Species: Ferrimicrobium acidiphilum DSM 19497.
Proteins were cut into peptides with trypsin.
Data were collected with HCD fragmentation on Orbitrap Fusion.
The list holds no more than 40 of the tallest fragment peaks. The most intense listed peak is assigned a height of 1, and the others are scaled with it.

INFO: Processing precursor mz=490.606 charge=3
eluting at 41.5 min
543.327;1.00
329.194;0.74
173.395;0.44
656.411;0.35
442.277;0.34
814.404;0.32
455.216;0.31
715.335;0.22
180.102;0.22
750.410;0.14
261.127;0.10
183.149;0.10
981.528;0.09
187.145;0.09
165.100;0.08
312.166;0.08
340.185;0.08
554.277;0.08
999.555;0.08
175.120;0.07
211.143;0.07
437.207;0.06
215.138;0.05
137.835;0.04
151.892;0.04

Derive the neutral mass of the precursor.
The calculation (m/z − 1.00728) × 3 returns 1468.796 Da.

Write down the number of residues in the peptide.
Peptide length = 13 residues.

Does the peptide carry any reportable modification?
Yes. The peptide carries the following: oxidation on M2.

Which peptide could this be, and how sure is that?
#1 LM(ox)PIEDVLTIPGR (98%)

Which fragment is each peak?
[(543.327, "y5"), (329.194, "y3"), (656.411, "y6"), (442.277, "y4"), (814.404, "b7"), (455.216, "PIED internal"), (715.335, "b6"), (750.410, "b7-CH4SO"), (261.127, "b2"), (183.149, "PI-CO internal"), (187.145, "LT-CO internal"), (165.100, "y3^2"), (312.166, "y3-NH3"), (340.185, "PIE internal"), (999.555, "y9"), (175.120, "y1"), (211.143, "PI internal"), (215.138, "LT internal")]

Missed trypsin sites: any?
Zero missed sites.

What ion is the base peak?
Ion: y5. m/z: 543.327. Corresponds to the last 5 residues (TIPGR), charge 1+.

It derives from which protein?
Elongation factor Tu (tuf, A0A0D8FWX0), residues 213 to 225.